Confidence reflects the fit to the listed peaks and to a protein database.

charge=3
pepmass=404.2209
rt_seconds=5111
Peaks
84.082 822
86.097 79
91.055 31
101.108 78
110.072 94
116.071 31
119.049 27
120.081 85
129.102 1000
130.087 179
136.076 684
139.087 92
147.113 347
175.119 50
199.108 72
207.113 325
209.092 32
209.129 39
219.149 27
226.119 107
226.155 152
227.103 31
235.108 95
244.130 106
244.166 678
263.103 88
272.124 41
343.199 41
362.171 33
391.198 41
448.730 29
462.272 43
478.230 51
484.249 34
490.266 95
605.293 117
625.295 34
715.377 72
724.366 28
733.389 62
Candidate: AYKDFVKDPK (prob. 0.99)
Matched intensity: 82% | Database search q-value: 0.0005 | Precursor neutral mass: 1209.641 Da
Assigned peaks:
- 84.082: K-NH3 immonium
- 101.108: K immonium
- 120.081: F immonium
- 129.102: y1-H2O
- 130.087: y1-NH3
- 136.076: Y immonium
- 147.113: y1
- 207.113: a2
- 226.155: y2-H2O
- 235.108: b2
- 244.130: int KD
- 244.166: y2
- 263.103: int DF
- 343.199: int VKD
- 362.171: int DFV
- 391.198: int KDF
- 478.230: b4
- 484.249: b8 2+
- 490.266: int KDFV
- 625.295: b5
- 724.366: b6

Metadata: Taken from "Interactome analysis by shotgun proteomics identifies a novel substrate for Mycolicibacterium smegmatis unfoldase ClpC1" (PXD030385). The sample originates from Mycolicibacterium smegmatis MC2 155. The sample: strain: MC2155; treatment: anti-FLAG co-immunoprecipitation. Protease used: trypsin. The instrument was Q Exactive.